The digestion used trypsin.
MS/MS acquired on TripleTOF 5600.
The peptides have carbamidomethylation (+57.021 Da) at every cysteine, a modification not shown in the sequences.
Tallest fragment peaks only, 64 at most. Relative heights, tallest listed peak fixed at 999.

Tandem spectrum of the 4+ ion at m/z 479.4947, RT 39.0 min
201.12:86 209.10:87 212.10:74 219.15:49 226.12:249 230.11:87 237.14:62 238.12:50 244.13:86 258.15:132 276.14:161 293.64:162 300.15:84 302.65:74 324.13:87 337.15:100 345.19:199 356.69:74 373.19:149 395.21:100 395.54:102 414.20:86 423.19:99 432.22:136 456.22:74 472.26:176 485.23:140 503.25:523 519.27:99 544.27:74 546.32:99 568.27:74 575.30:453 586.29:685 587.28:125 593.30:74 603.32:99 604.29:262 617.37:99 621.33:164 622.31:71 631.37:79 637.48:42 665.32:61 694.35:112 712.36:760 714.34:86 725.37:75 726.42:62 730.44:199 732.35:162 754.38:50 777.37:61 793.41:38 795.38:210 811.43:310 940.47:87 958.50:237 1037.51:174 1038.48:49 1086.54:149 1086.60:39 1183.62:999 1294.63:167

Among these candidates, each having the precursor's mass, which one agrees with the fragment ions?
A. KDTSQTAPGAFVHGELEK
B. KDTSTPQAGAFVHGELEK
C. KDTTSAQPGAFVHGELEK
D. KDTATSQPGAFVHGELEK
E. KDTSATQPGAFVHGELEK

E. The counts of b and y ions that match are 10 for A, 7 for B, 11 for C, 11 for D and 13 for E.

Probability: 0.99
Assignments:
226.12	b2-H2O
230.11	int(TQ)
237.14	int(VH)
244.13	b2
258.15	y2-H2O
293.64	b6-H2O(2+)
302.65	b6(2+)
324.13	int(HGE)
356.69	y6(2+)
373.19	int(PGAF)
395.21	y11(3+)
414.20	b4-H2O
432.22	b4
472.26	int(PGAFV)
485.23	b5-H2O
503.25	b5
575.30	y5
586.29	b6-H2O
587.28	b6-NH3
593.30	b12-H2O(2+)
604.29	b6
694.35	y6-H2O
712.36	y6
714.34	b7-H2O
732.35	b7
793.41	y7-H2O
811.43	y7
958.50	y8
1086.54	b11-H2O
1183.62	y11
1294.63	y12-NH3